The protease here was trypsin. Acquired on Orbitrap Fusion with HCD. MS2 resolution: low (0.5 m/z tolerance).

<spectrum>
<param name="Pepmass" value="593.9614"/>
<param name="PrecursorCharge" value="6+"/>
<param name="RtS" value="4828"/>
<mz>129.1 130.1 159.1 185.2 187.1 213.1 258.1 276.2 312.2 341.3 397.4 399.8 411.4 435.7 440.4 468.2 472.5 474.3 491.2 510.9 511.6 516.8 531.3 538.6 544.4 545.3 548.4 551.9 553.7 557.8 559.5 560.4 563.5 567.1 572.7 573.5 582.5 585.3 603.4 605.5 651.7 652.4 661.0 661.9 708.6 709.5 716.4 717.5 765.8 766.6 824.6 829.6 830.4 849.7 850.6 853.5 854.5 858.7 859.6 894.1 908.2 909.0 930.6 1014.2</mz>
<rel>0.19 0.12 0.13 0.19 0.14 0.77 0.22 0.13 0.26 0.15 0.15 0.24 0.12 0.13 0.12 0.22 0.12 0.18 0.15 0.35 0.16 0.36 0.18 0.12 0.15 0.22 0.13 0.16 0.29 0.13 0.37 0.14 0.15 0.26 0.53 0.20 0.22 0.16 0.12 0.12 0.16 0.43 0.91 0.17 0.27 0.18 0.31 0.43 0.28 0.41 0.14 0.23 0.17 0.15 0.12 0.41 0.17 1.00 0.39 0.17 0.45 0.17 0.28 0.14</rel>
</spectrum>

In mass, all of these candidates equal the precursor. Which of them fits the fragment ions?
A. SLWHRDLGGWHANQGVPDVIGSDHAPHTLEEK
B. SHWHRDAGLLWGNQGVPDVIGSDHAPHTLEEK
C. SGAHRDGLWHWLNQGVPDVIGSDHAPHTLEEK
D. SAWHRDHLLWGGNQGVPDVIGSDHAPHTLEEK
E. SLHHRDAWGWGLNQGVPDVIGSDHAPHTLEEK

Choice C (SGAHRDGLWHWLNQGVPDVIGSDHAPHTLEEK). b and y ions matched to peaks: 23 for A, 25 for B, 28 for C, 25 for D and 25 for E.

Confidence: 99%
Interpreted peaks: 276.2 y2, 853.5 y7, 531.3 y9²⁺, 661.0 y12²⁺, 717.5 y13²⁺, 824.6 y15²⁺, 582.5 y16³⁺, 341.3 b7²⁺, 559.5 b10²⁺, 652.4 b11²⁺, 858.7 b15²⁺, 908.2 b16²⁺, 1014.2 b18²⁺, 129.1 y1-H2O, 258.1 y2-H2O, 159.1 imm W, 854.5 y7+i